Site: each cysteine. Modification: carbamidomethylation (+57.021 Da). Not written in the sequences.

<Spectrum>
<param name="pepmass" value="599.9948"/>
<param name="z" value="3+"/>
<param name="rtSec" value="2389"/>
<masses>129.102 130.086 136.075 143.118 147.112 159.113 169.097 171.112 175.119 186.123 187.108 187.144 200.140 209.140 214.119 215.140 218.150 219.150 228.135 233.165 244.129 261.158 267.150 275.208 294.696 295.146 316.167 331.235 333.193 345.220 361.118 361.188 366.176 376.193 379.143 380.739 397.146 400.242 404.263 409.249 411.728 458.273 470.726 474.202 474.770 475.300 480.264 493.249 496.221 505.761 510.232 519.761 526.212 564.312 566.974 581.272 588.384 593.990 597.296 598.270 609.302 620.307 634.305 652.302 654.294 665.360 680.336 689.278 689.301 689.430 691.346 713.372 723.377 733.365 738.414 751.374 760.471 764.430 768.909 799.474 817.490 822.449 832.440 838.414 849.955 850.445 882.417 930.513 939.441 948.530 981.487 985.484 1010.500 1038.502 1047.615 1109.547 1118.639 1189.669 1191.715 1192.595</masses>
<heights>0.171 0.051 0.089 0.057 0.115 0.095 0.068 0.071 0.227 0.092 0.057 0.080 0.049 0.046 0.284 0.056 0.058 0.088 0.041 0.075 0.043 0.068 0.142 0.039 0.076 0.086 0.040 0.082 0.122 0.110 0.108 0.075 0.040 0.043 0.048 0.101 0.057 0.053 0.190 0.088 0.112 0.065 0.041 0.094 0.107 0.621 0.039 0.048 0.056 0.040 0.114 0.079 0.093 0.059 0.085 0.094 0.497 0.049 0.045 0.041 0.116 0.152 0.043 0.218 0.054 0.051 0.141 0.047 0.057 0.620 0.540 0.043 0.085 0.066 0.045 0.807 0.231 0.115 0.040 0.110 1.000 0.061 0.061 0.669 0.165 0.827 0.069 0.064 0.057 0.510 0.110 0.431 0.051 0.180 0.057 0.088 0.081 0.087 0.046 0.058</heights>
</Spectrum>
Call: VN(deam)GSHLAAVMGATLATKR
Chance of being right: 30%
Neutral mass: 1796.963 Da
Matched peaks: 817.49: y8; 850.45: b9; 751.37: b8; 475.30: y4; 689.43: y6; 948.53: y9; 588.38: y5; 760.47: y7; 175.12: y1; 404.26: y3; 1038.50: b11; 849.96: y17++; 680.34: b7; 609.30: b6; 799.47: y8-H2O; 345.22: y6++; 981.49: b10; 474.77: y9++; 380.74: y7++; 1109.55: b12; 409.25: y8++; 1189.67: y12; 566.97: y17+++; 723.38: a8; 1118.64: y11; 187.14: int(TL-CO); 519.76: b11++; 294.70: y5++; 171.11: int(AV); 733.37: b8-H2O; 458.27: y4-NH3; 930.51: y9-H2O; 822.45: a9; 832.44: b9-H2O; 1192.60: b13-H2O; 143.12: int(AV-CO); 187.11: a2; 397.15: int(N(deam)GSH); 215.14: int(TL); 496.22: b5; 400.24: y8-H2O++; 593.99: prec-H2O+++; 376.19: b8++; 244.13: a3

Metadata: Species listed for the study: Anaerostipes caccae and Pseudoramibacter alactolyticus. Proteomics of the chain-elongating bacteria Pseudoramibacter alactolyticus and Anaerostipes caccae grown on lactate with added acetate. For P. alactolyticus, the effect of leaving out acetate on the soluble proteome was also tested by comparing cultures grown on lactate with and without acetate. Proteolytic enzyme: trypsin. Peptides were fragmented with HCD and the spectra were recorded on Q Exactive.